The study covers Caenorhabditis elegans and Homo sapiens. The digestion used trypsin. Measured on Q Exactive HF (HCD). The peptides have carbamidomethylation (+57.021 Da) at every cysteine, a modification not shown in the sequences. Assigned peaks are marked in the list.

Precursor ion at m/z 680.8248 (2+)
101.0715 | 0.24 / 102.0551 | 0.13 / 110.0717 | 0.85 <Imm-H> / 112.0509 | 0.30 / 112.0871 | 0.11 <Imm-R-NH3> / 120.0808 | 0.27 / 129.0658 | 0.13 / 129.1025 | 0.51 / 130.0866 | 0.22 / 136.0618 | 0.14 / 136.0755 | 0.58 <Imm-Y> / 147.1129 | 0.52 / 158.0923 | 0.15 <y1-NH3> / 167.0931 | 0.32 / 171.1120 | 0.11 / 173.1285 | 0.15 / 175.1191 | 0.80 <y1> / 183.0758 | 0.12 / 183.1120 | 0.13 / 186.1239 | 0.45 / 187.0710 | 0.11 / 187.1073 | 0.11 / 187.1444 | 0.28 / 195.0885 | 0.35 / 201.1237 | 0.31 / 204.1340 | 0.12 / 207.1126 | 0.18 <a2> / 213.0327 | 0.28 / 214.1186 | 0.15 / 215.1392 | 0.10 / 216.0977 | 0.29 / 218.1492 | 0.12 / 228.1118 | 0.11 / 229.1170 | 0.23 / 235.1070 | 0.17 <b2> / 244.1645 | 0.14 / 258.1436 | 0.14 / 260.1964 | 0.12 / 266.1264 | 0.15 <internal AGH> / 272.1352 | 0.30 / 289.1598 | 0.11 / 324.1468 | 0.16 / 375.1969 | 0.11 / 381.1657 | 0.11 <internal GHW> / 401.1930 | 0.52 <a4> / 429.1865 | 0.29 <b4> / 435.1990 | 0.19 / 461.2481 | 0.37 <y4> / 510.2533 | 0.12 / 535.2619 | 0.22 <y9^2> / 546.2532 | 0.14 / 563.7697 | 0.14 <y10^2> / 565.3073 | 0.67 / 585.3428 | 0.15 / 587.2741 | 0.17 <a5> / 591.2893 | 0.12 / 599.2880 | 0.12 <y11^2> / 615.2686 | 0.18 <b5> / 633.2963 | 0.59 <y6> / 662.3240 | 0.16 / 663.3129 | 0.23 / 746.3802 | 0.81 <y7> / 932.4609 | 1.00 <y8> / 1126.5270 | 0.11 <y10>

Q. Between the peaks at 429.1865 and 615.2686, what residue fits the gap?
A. With a residue mass of 186.0793, tryptophan (W) matches the gap of 186.0821.

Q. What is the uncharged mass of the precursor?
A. 1359.635 Da [(m/z − 1.00728) × 2].

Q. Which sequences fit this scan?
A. YAGHWLGDNTAR
Match confidence: 99%

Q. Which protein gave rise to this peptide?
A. P-type domain-containing protein (aagr-2, Q21750, Caenorhabditis elegans), residues 580 to 591.